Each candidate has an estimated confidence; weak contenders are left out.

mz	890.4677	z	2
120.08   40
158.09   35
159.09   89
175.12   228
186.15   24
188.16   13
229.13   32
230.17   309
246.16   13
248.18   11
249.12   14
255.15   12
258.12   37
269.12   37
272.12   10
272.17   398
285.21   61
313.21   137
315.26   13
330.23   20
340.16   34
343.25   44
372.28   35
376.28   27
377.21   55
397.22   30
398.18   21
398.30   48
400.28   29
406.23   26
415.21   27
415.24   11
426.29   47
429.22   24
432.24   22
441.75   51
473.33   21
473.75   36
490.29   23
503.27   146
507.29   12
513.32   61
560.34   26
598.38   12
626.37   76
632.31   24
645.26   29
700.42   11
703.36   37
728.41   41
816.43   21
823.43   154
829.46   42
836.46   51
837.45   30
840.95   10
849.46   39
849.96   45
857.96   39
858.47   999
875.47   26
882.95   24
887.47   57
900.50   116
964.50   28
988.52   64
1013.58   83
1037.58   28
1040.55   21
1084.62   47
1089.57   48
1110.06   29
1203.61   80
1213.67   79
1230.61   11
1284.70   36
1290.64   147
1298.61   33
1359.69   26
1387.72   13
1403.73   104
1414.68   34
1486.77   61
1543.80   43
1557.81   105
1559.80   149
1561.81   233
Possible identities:
#1 (tmt)-M(ox)LSNTTAIAEAWAR - 99%
Monoisotopic mass: 1778.9188 Da
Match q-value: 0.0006
Peptide ends: one end was not made by the enzyme
Fragment ions: 858.47 -> p-CH4SO²⁺; 230.17 -> tag ion; 175.12 -> y1; 1290.64 -> y12; 503.27 -> y4; 900.50 -> b7-CH4SO; 1403.73 -> y13; 159.09 -> immonium W; 1013.58 -> b8-CH4SO; 1203.61 -> y11; 1213.67 -> b10-CH4SO; 988.52 -> y9; 513.32 -> b3-CH4SO; 887.47 -> y8; 377.21 -> b1; 1089.57 -> y10; 426.29 -> b2-CH4SO; 1084.62 -> b9-CH4SO; 829.46 -> b6-CH4SO; 728.41 -> b5-CH4SO; 703.36 -> y6; 1284.70 -> b11-CH4SO; 158.09 -> y1-NH3; 229.13 -> y2-NH3; 964.50 -> b7; 415.21 -> y3-NH3; 632.31 -> y5; 490.29 -> b2; 432.24 -> y3; 816.43 -> y7; 246.16 -> y2; 272.12 -> int(AEA)

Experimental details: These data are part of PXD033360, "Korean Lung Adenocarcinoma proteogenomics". Derived from Homo sapiens. Conditions of this sample: material: lung tissue; clinical group: never-smoker lung adenocarcinoma without EGFR or ALK alteration; extract: tryptic peptides, high-pH reversed-phase fraction, global proteome; fraction: 10. Protease: trypsin. Recorded with HCD fragmentation (instrument: Q Exactive).